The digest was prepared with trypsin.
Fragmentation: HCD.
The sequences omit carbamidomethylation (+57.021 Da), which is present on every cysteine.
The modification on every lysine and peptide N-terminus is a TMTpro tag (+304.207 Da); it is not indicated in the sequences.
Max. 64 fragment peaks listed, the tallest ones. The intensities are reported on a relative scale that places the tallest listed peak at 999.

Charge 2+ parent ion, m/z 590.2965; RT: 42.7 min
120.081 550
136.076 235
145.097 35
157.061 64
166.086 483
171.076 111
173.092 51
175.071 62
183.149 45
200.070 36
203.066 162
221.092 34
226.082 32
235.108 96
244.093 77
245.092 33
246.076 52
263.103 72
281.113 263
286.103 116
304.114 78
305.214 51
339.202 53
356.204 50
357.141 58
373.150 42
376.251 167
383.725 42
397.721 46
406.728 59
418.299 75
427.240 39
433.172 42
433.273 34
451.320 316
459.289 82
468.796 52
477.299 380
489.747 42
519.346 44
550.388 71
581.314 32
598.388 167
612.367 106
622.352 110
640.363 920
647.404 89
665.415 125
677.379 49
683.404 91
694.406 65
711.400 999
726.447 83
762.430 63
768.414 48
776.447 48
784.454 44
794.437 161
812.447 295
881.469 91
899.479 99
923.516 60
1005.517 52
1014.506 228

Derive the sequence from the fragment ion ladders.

Precursor (2+) at m/z 590.2965: neutral mass 1178.578 Da.

The b series is read from the N-terminus and starts from a proton (1.007):
b1 376.251: +375.244 = A with the terminal +304.21
b2 477.299: +101.048 = T
b3 640.363: +163.064 = Y
b4 711.400: +71.037 = A
b5 812.447: +101.047 = T
b6 899.479: +87.032 = S
b7 1014.506: +115.027 = D
Step from the last b ion to MH+ less water: 147.07 = F

The spectrum is assigned to ATYATSDF, calculated mass 1178.578 Da.

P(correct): 99%
Annotation: 120.081 -> imm(F), 136.076 -> imm(Y), 145.097 -> internal-AT-28, 166.086 -> y1, 173.092 -> internal-AT, 175.071 -> internal-SD-28, 203.066 -> internal-SD, 235.108 -> internal-YA, 263.103 -> y2-18, 281.113 -> y2, 286.103 -> internal-TSD-18, 304.114 -> internal-TSD, 305.214 -> cleaved tag, 376.251 -> b1, 459.289 -> b2-18, 477.299 -> b2, 612.367 -> a3, 622.352 -> b3-18, 640.363 -> b3, 683.404 -> a4, 711.400 -> b4, 784.454 -> a5, 794.437 -> b5-18, 812.447 -> b5, 881.469 -> b6-18, 899.479 -> b6, 1014.506 -> b7